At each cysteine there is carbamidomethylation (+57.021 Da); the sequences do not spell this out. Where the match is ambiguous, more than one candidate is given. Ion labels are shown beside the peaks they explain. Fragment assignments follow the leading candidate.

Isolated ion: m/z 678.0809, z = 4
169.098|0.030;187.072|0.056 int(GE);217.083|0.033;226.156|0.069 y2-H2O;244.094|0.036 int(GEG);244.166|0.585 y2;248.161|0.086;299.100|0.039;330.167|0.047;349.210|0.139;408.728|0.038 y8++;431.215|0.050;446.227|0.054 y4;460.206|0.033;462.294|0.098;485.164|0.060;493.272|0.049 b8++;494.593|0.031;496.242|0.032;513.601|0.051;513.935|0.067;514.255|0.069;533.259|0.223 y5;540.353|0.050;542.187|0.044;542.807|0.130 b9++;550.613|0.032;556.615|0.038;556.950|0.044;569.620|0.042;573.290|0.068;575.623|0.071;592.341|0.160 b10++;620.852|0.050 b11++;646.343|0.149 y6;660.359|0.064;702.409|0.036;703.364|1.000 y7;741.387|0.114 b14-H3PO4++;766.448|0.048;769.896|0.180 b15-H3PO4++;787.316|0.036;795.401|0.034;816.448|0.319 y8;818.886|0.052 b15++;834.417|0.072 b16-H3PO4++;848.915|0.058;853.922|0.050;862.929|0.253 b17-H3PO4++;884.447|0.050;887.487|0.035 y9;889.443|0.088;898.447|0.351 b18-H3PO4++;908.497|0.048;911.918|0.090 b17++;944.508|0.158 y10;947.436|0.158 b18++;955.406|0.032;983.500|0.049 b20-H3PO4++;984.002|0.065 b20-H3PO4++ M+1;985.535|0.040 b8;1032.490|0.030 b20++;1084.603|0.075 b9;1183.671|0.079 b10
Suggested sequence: KKQKEDVEVVGGS(+79.97)DGEGAIGLSSDPK, 0.99
PTMs: phosphorylation on S13 | Chemical formula: C110H186N31O46P | Theoretical neutral mass: 2708.2906 Da | Error: +1.4 ppm | Bond coverage: 13 of 25 | Order not shown by the fragments: K1-E8, G12-G15, S23-D24, P25-K26

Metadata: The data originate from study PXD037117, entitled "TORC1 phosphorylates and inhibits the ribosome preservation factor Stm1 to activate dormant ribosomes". Species in the dataset: Saccharomyces cerevisiae and Homo sapiens. Sample conditions: extract: phosphopeptides (Fe(III)-IMAC enrichment). Mass spectrometer used: Orbitrap Fusion Lumos.